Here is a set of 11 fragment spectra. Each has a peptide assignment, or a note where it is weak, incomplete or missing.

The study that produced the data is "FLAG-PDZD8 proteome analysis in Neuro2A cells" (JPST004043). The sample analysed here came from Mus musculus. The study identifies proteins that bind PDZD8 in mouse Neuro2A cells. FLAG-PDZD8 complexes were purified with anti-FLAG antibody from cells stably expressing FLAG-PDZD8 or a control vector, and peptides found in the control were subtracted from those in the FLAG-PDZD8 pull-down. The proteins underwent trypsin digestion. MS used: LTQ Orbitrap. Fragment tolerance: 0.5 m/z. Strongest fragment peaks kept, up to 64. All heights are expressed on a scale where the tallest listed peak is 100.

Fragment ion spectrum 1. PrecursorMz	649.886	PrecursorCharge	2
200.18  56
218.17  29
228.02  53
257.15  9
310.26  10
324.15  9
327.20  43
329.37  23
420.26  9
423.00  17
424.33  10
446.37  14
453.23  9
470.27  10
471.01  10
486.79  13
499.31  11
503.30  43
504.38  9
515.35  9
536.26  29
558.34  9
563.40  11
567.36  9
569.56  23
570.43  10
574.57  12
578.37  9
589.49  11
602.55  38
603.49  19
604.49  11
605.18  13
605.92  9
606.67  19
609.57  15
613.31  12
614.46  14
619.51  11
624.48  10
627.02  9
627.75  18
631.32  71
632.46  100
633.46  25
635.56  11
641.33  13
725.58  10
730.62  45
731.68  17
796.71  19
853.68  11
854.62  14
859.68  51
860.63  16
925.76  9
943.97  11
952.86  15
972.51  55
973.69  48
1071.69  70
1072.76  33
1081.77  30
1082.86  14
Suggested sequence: [Carbamidomethyl]-GIVLEKVGVEAK
Confidence in the match: medium, 65%
What each peak is: 1071.69 y(10), 200.18 a(2), 972.51 y(9), 228.02 b(2), 859.68 y(8), 730.62 y(7), 327.20 b(3), 503.30 y(5), 602.55 y(6), 1072.76 y(10) isotope, 1081.77 b(10), 218.17 y(2), 569.56 b(5), 796.71 b(7), 603.49 y(6) isotope, 731.68 y(7) isotope, 860.63 y(8) isotope, 952.86 b(9), 1082.86 b(10) isotope, 446.37 y(4), 853.68 b(8), 570.43 b(5) isotope, 504.38 y(5) isotope

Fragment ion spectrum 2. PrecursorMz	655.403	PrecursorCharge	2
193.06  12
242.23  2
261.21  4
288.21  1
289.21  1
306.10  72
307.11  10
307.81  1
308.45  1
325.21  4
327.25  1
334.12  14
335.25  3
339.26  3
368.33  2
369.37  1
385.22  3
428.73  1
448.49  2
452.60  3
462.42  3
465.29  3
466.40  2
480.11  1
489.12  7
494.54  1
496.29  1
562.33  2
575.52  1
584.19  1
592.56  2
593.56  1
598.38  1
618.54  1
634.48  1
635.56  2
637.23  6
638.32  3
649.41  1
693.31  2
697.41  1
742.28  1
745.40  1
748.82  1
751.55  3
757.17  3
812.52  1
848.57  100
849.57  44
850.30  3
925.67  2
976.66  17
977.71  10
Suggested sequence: [Carbamidomethyl]-YLKPVPGLPLR
Confidence in the match: medium, 65%
What each peak is: 848.57 y(8), 306.10 a(2), 849.57 y(8) isotope, 976.66 y(9), 334.12 b(2), 193.06 a(1), 977.71 y(9) isotope, 489.12 y(9) 2+, 385.22 y(3), 462.42 b(3), 751.55 y(7), 925.67 b(8), 635.56 y(6)-NH3

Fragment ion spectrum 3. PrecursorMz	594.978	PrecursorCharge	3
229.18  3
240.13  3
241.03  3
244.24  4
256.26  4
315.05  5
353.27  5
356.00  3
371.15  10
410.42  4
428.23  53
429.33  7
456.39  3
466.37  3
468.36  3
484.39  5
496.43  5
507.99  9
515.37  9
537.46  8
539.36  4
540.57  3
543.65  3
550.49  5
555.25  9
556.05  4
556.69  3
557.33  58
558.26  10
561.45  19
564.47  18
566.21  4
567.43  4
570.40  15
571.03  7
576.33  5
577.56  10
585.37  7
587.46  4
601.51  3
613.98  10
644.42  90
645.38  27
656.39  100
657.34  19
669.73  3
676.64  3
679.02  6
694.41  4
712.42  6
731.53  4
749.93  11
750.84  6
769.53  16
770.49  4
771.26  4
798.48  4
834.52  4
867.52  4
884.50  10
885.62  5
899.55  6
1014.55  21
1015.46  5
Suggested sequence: [Carbamidomethyl]-TRLSEPGTDLVEPSPK
Confidence in the match: low, 60%
What each peak is: 656.39 y(6), 644.42 b(5), 557.33 y(5), 428.23 y(4) or b(3), 645.38 b(5) isotope, 1014.55 b(9), 561.45 y(11)-H2O 2+, 657.34 y(6) isotope, 564.47 b(10) 2+, 769.53 y(7), 570.40 y(11) 2+, 558.26 y(5) isotope, 884.50 y(8), 613.98 b(11) 2+, 371.15 b(6) 2+, 515.37 b(4), 507.99 b(9) 2+, 555.25 b(10)-H2O 2+, 899.55 b(8), 1015.46 b(9) isotope, 885.62 y(8) isotope, 539.36 y(5)-H2O, 244.24 y(2), 867.52 y(8)-NH3, 798.48 b(7)

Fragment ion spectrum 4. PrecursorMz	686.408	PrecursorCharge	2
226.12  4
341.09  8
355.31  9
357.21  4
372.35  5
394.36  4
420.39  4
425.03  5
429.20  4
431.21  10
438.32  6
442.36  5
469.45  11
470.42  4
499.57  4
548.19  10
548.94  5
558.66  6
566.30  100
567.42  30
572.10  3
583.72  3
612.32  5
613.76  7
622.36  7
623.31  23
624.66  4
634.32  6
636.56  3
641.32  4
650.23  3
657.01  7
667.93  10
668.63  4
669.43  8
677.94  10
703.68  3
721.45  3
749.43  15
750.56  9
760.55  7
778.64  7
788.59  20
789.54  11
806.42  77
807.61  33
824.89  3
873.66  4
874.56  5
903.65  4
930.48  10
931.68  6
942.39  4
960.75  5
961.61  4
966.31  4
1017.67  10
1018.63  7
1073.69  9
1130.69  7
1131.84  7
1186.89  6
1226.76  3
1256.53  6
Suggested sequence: no reliable match

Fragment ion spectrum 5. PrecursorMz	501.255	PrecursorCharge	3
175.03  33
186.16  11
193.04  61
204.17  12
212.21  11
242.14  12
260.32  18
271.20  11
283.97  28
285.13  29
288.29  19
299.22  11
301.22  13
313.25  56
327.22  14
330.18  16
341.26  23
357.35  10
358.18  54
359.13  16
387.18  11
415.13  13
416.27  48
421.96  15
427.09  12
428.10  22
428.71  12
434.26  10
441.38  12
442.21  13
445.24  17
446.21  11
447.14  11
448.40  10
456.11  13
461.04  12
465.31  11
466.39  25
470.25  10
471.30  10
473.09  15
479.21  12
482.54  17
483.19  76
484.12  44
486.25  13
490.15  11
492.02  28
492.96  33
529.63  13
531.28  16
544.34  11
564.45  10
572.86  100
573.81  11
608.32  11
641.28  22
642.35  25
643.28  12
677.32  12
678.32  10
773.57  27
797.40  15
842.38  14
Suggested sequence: [Carbamidomethyl]-YHSIRQEDLQR
Confidence in the match: fairly high, 85%
Formula: C63H100N22O21; Intensity explained: 35%; Cleavages seen: 7 of 10; Protein match: Protrudin (Zfyve27, Q3TXX3); Residues: 127-137; Taxon: Mus musculus
What each peak is: 572.86 y(9) 2+, 193.04 a(1), 358.18 b(2), 416.27 y(3), 175.03 y(1), 285.13 y(2)-H2O, 641.28 y(10) 2+, 445.24 b(3), 531.28 y(4), 359.13 b(2) isotope, 330.18 a(2), 421.96 b(6) 2+, 842.38 b(6), 486.25 b(7) 2+

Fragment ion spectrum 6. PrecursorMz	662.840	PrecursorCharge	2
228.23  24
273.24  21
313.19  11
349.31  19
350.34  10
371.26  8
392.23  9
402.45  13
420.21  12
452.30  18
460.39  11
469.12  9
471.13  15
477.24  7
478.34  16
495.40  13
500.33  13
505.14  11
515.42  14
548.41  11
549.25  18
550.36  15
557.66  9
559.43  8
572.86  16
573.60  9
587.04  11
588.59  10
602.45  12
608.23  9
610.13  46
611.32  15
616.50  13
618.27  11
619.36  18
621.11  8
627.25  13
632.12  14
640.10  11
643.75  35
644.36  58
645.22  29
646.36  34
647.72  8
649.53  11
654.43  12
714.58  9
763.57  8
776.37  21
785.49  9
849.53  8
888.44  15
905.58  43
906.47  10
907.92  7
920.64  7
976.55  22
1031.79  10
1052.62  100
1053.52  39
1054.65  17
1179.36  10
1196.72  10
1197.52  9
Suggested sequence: [Carbamidomethyl]-SKFEDLAKSDK
Confidence in the match: low, 60%
What each peak is: 1052.62 y(9), 905.58 y(8), 1053.52 y(9) isotope, 646.36 b(5)-H2O, 976.55 b(8), 776.37 y(7), 273.24 b(2), 349.31 y(3), 549.25 b(4), 420.21 b(3), 548.41 y(5), 906.47 y(8) isotope, 392.23 a(3), 477.24 y(4)

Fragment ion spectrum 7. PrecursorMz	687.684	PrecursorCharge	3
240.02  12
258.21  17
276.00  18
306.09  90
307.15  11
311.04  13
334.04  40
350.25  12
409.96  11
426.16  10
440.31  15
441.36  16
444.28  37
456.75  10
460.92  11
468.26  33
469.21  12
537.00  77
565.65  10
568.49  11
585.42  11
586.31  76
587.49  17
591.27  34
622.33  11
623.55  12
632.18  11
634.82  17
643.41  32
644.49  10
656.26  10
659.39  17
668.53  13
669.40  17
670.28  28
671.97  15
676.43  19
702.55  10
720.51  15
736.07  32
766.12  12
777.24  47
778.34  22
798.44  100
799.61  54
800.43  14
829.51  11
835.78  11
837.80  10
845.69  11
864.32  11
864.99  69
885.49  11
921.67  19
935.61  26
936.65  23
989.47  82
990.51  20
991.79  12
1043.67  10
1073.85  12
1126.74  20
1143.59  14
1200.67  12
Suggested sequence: [Carbamidomethyl]-YLKEGEPDHHIVPNVEK
Confidence in the match: medium, 75%
What each peak is: 798.44 y(7), 306.09 a(2), 989.47 b(8), 537.00 y(9) 2+, 586.31 y(5), 799.61 y(7) isotope, 777.24 b(6), 334.04 b(2), 444.28 b(3)-H2O, 591.27 b(4), 468.26 y(8) 2+, 736.07 y(13) 2+, 935.61 y(8), 778.34 b(6) isotope, 990.51 b(8) isotope, 276.00 y(2), 587.49 y(5) isotope, 258.21 y(2)-H2O, 632.18 b(10) 2+, 864.32 y(15) 2+

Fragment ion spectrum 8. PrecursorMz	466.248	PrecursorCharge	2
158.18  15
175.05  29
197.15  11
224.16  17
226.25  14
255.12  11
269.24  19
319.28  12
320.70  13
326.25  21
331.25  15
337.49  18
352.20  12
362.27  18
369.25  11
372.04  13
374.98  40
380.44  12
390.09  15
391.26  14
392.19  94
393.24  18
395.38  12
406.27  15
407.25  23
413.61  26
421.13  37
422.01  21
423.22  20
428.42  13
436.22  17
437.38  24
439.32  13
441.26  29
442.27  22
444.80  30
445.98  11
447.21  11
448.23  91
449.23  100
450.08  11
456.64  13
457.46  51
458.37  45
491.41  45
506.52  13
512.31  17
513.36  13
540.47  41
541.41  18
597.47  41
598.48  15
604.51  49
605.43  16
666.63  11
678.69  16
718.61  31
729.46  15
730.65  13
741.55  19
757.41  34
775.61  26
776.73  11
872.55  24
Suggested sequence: [Carbamidomethyl]-RNIVGC[Carbamidomethyl]R
Confidence in the match: medium, 75%
What each peak is: 392.19 y(3), 457.46 precursor-H2O 2+, 604.51 y(5), 491.41 y(4), 540.47 b(4), 597.47 b(5), 757.41 b(6), 718.61 y(6), 175.05 y(1), 441.26 b(3), 393.24 y(3) isotope, 541.41 b(4) isotope, 605.43 y(5) isotope, 158.18 y(1)-NH3, 598.48 b(5) isotope

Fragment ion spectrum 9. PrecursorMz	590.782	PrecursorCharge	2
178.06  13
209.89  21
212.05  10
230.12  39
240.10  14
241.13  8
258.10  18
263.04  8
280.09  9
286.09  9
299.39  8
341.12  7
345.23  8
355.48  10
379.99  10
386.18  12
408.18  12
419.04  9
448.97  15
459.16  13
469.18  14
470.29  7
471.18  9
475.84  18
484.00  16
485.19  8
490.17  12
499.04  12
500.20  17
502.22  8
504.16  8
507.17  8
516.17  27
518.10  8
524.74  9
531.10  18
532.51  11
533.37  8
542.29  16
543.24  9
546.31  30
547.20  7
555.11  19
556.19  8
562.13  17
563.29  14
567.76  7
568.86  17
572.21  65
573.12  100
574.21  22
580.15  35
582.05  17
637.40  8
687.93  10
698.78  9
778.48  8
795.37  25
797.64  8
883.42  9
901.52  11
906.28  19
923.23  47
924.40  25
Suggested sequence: [Carbamidomethyl]-SLQNTDGKFN
Confidence in the match: low, 50%
What each peak is: 923.23 y(8), 230.12 a(2), 580.15 y(5), 795.37 y(7), 924.40 y(8) isotope, 258.10 b(2), 500.20 b(4), 240.10 b(2)-H2O, 408.18 y(3), 386.18 b(3), 901.52 b(8), 280.09 y(2), 883.42 b(8)-H2O, 263.04 y(2)-NH3, 341.12 y(6) 2+

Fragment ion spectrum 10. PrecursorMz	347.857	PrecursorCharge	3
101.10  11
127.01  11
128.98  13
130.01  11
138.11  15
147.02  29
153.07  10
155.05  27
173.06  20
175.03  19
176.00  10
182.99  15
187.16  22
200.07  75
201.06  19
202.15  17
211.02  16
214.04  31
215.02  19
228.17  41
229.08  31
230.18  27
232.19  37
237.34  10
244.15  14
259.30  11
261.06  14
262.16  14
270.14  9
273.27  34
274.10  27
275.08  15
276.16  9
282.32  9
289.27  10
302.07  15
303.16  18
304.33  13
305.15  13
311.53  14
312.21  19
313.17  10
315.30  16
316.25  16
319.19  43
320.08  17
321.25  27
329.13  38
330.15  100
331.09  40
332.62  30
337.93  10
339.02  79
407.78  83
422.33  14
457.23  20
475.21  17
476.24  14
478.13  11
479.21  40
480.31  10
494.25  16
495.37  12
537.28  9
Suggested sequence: [Carbamidomethyl]-AVTKYTSSK
Confidence in the match: medium, 75%
What each peak is: 407.78 y(7) 2+, 200.07 a(2), 228.17 b(2), 329.13 b(3), 147.02 y(1), 321.25 y(3), 457.23 b(4) or y(8) 2+, 422.33 y(4), 128.98 b(1)

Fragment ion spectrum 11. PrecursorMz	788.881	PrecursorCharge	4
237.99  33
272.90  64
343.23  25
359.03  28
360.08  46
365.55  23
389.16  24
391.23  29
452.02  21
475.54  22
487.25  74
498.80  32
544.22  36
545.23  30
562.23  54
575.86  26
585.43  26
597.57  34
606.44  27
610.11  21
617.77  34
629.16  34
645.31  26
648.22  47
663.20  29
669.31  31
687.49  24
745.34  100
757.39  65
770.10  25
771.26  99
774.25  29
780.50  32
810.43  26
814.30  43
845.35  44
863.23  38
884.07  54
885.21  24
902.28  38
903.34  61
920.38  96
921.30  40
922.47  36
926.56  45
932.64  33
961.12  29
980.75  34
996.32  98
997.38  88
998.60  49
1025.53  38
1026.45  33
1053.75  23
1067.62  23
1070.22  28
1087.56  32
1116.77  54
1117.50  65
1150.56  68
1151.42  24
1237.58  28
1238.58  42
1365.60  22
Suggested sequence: [Carbamidomethyl]-SQSSDTEQPSPTSGGGKVAAVQPPEEGPSRK
Confidence in the match: low, 40%
What each peak is: 745.34 y(23) 3+, 996.32 y(9), 920.38 b(8), 487.25 y(4), 1117.50 y(23) 2+, 272.90 b(2) or y(5) 2+, 562.23 b(5), 360.08 b(3), 921.30 b(8) isotope, 1025.53 y(21) 2+, 544.22 y(5), 617.77 y(19) 3+, 961.12 y(29) 3+, 663.20 b(6), 774.25 b(7)-H2O, 1070.22 b(22)-H2O 2+, 645.31 b(6)-H2O or y(20)-H2O 3+, 1365.60 y(13)